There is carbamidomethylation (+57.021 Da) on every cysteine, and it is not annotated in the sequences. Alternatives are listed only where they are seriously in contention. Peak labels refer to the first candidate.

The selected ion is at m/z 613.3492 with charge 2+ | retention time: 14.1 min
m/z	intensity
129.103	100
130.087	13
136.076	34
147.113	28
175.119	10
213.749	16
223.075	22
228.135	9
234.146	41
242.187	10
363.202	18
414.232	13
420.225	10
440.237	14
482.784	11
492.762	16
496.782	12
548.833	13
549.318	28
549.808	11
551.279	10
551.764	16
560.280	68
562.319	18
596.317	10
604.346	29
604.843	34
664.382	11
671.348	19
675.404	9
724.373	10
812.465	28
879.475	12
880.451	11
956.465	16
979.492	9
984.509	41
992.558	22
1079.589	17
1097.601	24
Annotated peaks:
- y1 +K, 147.113
- y2 +S, 234.146
- y5 +TNL, 562.319
- y6 +I, 675.404
- y7 +H, 812.465
- y9 +GD, 984.509
- y9^2, 492.762
- y10 +L, 1097.601
- b2 +KL, 242.187
- b4 +GD, 414.232
- b6 +HI, 664.382
- b8 +TN, 879.475
- b8^2, 440.237
- b9 +L, 992.558
- b9^2, 496.782
- b10 +S, 1079.589
- y1-H2O, 129.103
- y1-NH3, 130.087
- p-H2O^2, 604.346
- p-NH3^2, 604.843
- int NL, 228.135
Candidates, best first:
- KLGDHITNLSK (prob. 0.99)
Elemental formula: C53H92N16O17; Theoretical neutral mass: 1224.6826 Da; Mass error: +1.0 ppm; Explained intensity: 60%; Cleavages seen: 8 of 10; Observed mass: 1224.684 Da; Residues whose order the peaks leave open: G3-D4, T7-N8

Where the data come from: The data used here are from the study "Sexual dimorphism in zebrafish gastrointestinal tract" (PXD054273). Organism of origin: Danio rerio. Sample conditions: material: gastrointestinal tract. Protease: trypsin. Which instrument and fragmentation? Q Exactive HF and HCD.